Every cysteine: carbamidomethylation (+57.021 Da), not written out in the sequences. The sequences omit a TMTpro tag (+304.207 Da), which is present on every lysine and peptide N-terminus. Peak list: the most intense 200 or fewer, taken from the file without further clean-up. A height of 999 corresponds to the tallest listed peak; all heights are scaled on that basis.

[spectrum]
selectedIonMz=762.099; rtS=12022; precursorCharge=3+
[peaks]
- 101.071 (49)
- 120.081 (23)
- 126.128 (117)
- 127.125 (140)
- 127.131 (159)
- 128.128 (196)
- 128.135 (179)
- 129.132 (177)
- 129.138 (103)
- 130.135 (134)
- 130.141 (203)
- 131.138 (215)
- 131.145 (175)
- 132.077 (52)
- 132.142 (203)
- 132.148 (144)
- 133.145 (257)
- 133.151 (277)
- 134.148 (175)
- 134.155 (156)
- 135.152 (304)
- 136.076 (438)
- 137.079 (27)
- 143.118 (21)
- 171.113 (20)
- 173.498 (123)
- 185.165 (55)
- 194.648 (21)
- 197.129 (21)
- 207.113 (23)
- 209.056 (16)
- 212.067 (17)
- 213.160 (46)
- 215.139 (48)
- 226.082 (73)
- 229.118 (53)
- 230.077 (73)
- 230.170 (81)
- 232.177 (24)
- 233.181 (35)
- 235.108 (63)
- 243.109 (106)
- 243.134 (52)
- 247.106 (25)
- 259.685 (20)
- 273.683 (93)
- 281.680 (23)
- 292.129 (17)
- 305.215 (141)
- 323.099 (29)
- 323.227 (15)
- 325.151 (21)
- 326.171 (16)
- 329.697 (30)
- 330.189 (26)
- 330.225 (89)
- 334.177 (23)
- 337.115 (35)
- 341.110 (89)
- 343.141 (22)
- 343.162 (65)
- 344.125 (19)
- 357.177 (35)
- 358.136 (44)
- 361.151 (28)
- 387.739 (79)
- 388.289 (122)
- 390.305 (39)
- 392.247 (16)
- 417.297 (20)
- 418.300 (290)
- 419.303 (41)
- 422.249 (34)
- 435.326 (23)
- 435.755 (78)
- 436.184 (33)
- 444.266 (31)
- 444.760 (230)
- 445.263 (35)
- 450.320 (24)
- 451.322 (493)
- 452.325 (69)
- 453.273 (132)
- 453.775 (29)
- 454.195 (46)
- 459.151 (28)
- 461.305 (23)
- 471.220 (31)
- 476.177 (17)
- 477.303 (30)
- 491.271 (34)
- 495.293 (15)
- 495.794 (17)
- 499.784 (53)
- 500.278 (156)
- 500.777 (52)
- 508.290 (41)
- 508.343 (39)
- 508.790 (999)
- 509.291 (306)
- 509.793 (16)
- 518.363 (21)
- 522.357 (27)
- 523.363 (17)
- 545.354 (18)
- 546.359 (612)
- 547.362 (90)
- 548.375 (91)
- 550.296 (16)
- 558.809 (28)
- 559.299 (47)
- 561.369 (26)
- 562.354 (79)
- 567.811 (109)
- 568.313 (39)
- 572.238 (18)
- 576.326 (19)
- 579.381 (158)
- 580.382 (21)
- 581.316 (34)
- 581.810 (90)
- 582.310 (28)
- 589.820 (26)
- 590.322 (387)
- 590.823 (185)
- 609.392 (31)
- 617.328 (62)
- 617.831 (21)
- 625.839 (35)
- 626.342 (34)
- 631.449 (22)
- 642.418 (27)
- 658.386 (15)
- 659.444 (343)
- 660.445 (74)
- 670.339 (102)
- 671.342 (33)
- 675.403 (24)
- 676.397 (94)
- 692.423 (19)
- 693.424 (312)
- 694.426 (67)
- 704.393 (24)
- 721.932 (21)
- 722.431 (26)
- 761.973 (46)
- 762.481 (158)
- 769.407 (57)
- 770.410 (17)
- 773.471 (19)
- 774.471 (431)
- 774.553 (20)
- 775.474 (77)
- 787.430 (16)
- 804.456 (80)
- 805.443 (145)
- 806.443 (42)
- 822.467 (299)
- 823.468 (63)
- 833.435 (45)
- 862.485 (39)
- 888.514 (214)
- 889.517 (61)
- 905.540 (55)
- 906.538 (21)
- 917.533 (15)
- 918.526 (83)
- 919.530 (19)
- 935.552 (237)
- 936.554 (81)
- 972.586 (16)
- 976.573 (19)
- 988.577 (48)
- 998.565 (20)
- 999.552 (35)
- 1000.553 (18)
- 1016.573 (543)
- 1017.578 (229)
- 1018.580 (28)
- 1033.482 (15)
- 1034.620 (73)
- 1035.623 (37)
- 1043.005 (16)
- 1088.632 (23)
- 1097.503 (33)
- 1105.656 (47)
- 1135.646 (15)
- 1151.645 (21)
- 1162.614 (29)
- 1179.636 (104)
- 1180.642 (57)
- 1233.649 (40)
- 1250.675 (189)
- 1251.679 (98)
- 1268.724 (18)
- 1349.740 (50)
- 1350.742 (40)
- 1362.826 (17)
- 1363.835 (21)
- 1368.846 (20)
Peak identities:
| m/z | ion |
|---|---|
| 451.322 | y1 +K |
| 579.381 | y2 +Q |
| 693.424 | y3 +N |
| 822.467 | y4 +E |
| 935.552 | y5 +L |
| 1034.620 | y6 +V |
| 1105.656 | y7 +A |
| 1268.724 | y8 +Y |
| 418.300 | b1 +L |
| 546.359 | b2 +Q |
| 659.444 | b3 +L |
| 774.471 | b4 +D |
| 888.514 | b5 +N |
| 1016.573 | b6 +Q |
| 1179.636 | b7 +Y |
| 1250.675 | b8 +A |
| 1349.740 | b9 +V |
| 561.369 | y2-H2O |
| 562.354 | y2-NH3 |
| 281.680 | y2-NH3^2 |
| 676.397 | y3-NH3 |
| 804.456 | y4-H2O |
| 805.443 | y4-NH3 |
| 917.533 | y5-H2O |
| 918.526 | y5-NH3 |
| 1088.632 | y7-NH3 |
| 642.418 | b3-NH3 |
| 998.565 | b6-H2O |
| 999.552 | b6-NH3 |
| 1162.614 | b7-NH3 |
| 1233.649 | b8-NH3 |
| 390.305 | a1 |
| 518.363 | a2 |
| 631.449 | a3 |
| 988.577 | a6 |
| 1151.645 | a7 |
| 143.118 | int AV-CO |
| 171.113 | int AV |
| 185.165 | int VL-CO |
| 207.113 | int YA-CO |
| 213.160 | int VL |
| 215.139 | int LE-CO |
| 229.118 | int LD |
| 230.077 | int DN |
| 235.108 | int YA |
| 243.109 | int NQ |
| 243.134 | int LE |
| 292.129 | int QY |
| 334.177 | int YAV |
| 343.162 | int LDN |
| 357.177 | int QLD |
| 358.136 | int DNQ |
| 471.220 | int QLDN |
| 101.071 | immonium Q |
| 136.076 | immonium Y |
| 305.215 | cleaved tag |
| 126.128 | reporter |
| 127.125 | reporter |
| 127.131 | reporter |
| 128.128 | reporter |
| 128.135 | reporter |
| 129.132 | reporter |
| 129.138 | reporter |
| 130.135 | reporter |
| 130.141 | reporter |
| 131.138 | reporter |
| 131.145 | reporter |
| 132.142 | reporter |
| 132.148 | reporter |
| 133.145 | reporter |
| 133.151 | reporter |
| 134.148 | reporter |
| 134.155 | reporter |
| 135.152 | reporter |
| 137.079 | immonium Y isotope |
| 419.303 | b1 isotope |
| 452.325 | y1 isotope |
| 547.362 | b2 isotope |
| 580.382 | y2 isotope |
| 660.445 | b3 isotope |
| 694.426 | y3 isotope |
| 775.474 | b4 isotope |
| 806.443 | y4-NH3 isotope |
| 823.468 | y4 isotope |
| 889.517 | b5 isotope |
| 919.530 | y5-NH3 isotope |
| 936.554 | y5 isotope |
| 1000.553 | b6-NH3 isotope |
| 1017.578 | b6 isotope |
| 1018.580 | b6 2nd isotope |
| 1035.623 | y6 isotope |
| 1180.642 | b7 isotope |
| 1251.679 | b8 isotope |
| 1350.742 | b9 isotope |
Plausible peptides: {"LQLDNQYAVLENQK": "confident, 99%"}
Elemental formula: C89[13C]14H168N22[15N]4O31
Theoretical neutral mass: 2283.2720 Da
Explained intensity: 65%
Bond coverage: 13 of 13
Source protein: Protein CDV3 (Cdv3, Q4VAA2)
Taxon: Mus musculus
Stretches of unproven order: none

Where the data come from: The material is from Mus musculus. Digestion was done with trypsin. Spectra were recorded on Orbitrap Fusion using HCD fragmentation.